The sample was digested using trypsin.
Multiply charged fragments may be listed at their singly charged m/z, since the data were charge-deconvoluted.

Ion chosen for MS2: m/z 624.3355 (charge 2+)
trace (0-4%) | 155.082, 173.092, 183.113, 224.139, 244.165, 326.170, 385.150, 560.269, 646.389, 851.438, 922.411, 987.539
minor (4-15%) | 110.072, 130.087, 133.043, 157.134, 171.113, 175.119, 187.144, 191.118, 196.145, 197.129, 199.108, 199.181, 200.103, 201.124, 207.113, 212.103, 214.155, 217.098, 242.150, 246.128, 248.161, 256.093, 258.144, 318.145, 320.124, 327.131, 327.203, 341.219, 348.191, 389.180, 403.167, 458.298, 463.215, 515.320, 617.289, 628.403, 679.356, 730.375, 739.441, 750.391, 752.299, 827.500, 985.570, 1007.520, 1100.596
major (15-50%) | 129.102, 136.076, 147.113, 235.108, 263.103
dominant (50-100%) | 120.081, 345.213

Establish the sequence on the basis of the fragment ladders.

With a charge of 2+, the precursor at m/z 624.3355 amounts to 1246.656 Da as a neutral molecule.

y ladder, read from the C-terminal end, beginning with water plus a proton (19.018):
y1 147.113: +128.095 = K
y2 248.161: +101.048 = T
y3 345.213: +97.052 = P
y4 458.298: +113.085 = L/I
y5 515.320: +57.022 = G
y6 628.403: +113.083 = L/I
y8 827.500: +199.097 = a gap, perhaps A + Q
y10 985.570: +158.070 = a gap, perhaps A + S, or G + T
y11 1100.596: +115.026 = D
Going from the last y ion to the whole peptide (MH+): 147.07 = F

b series, reading in from the N-terminus, initial value a proton (1.007):
b2 263.103: +262.096 = a gap, perhaps D + F, or M + M
b3 320.124: +57.021 = G

b 320.124 plus y 827.500 differs from the neutral mass plus two protons by 101.05 = T

That gives FDGT<gap 199.097>LGLPTK; these steps do not settle the rest. Read L as L or I.

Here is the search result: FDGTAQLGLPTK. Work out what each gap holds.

199.097 = AQ (calculated 199.096)
Its calculated mass is 1246.656 Da, and the precursor gives 1246.656.

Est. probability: 99%
Ions assigned: immonium F at 120.081 | y_1-18 at 129.102 | y_1-17 at 130.087 | y_1 at 147.113 | int(TA-18) at 155.082 | int(LG) at 171.113 | int(TA) at 173.092 | int(PT) at 199.108 | int(AQ) at 200.103 | int(QL-28) at 214.155 | a_2 at 235.108 | int(QL) at 242.150 | y_2 at 248.161 | b_2 at 263.103 | b_3 at 320.124 | y_3-18 at 327.203 | y_3 at 345.213 | y_4 at 458.298 | y_5 at 515.320 | y_6 at 628.403 | y_7-17 at 739.441 | y_8 at 827.500 | y_10 at 985.570 | y_11 at 1100.596